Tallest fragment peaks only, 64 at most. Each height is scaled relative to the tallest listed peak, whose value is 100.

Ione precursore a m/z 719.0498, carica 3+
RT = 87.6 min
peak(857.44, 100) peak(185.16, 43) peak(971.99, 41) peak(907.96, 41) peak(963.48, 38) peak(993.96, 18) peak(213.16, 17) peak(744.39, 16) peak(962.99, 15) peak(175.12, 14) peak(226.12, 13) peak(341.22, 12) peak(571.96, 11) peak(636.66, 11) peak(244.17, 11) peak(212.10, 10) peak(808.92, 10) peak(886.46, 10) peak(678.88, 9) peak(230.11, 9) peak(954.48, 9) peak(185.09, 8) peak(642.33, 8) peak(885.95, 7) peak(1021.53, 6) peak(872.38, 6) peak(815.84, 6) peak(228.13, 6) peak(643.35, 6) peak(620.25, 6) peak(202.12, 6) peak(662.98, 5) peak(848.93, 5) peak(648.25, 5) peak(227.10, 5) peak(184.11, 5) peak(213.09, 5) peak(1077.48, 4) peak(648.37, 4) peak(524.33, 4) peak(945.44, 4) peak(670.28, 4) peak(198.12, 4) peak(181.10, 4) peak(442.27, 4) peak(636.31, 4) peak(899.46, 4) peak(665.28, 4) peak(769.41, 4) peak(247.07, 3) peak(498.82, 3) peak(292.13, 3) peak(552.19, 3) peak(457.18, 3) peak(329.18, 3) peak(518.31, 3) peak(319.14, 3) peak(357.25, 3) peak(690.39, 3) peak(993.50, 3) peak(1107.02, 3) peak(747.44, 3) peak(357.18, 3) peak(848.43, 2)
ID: IVQTPEMAC(cam)ELTLQPIRR
Reliability: 99%
PTMs: carbamidomethylation on C9
Error: -0.6 ppm
Species: Nematostella vectensis
Observed mass: 2154.128 Da
Order taken from the database: C9-E10, L11-R17
Explained peaks:
- 175.12: y1
- 185.16: a2
- 198.12: QP-CO internal
- 202.12: QT-CO internal
- 212.10: QT-H2O internal
- 213.16: b2
- 226.12: QP internal
- 227.10: PE internal
- 228.13: VQ internal
- 230.11: QT internal
- 329.18: VQT internal
- 341.22: b3
- 442.27: b4
- 498.82: y8^2
- 524.33: y4-NH3
- 643.35: y10^2
- 678.88: y11^2
- 744.39: y12^2
- 808.92: y13^2
- 848.43: y14-H2O^2
- 848.93: y14-NH3^2
- 857.44: y14^2
- 907.96: y15^2
- 962.99: y16-H2O^2
- 963.48: y16-NH3^2
- 971.99: y16^2
- 1021.53: y17^2

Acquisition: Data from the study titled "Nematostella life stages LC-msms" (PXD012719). Source organism: Nematostella vectensis. Protein cleavage by trypsin. Mass spectrometer Q Exactive, fragmentation HCD.